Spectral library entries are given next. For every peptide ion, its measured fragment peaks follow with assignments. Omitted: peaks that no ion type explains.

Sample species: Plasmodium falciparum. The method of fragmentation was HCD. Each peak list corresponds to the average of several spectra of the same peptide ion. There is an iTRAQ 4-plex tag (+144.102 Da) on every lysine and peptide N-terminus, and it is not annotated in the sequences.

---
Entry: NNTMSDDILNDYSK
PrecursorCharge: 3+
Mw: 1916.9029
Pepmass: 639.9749
mzs: [136.076, 145.108, 203.067, 228.135, 230.078, 259.153, 291.216, 318.094, 343.162, 373.196, 378.248, 456.234, 474.245, 541.312, 577.292, 587.275, 605.286, 656.340, 674.309, 692.318, 753.357, 770.383, 807.345, 866.442, 883.469, 905.352, 922.373, 1035.457]
intensities: [39, 24, 7, 9, 10, 12, 100, 11, 6, 10, 72, 19, 22, 50, 5, 7, 20, 23, 6, 7, 13, 31, 16, 7, 9, 6, 90, 13]
annotation: ["immonium Y", "whole tag", "int. SD", "int. LN", "int. ND", "b1", "y1", "int. SDD", "int. LND", "b2", "y2", "b3-H2O", "b3", "y3", "a4", "b4-H2O", "b4", "y4", "b5-H2O", "b5", "y5-NH3", "y5", "b6", "y6-NH3", "y6", "b7-NH3", "b7", "b8"]
Estimated probability: 99%

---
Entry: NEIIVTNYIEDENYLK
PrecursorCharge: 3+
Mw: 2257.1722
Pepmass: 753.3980
mzs: [102.055, 136.076, 145.109, 216.099, 243.135, 244.094, 245.078, 291.217, 388.198, 404.302, 501.282, 567.366, 614.367, 681.410, 713.436, 796.474, 810.453, 910.518, 925.481, 928.528, 1036.516, 1054.524, 1091.592]
intensities: [11, 98, 18, 12, 7, 8, 9, 100, 26, 48, 62, 17, 73, 13, 36, 18, 9, 11, 14, 19, 8, 20, 10]
annotation: ["immonium E", "immonium Y", "whole tag", "int. TN", "int. EI", "int. EN", "int. ED", "y1", "b2", "y2", "b3", "y3", "b4", "y4", "b5", "b6-H2O", "y5", "b7-H2O", "y6", "b7", "y7-H2O", "y7", "b8"]
Estimated probability: 99%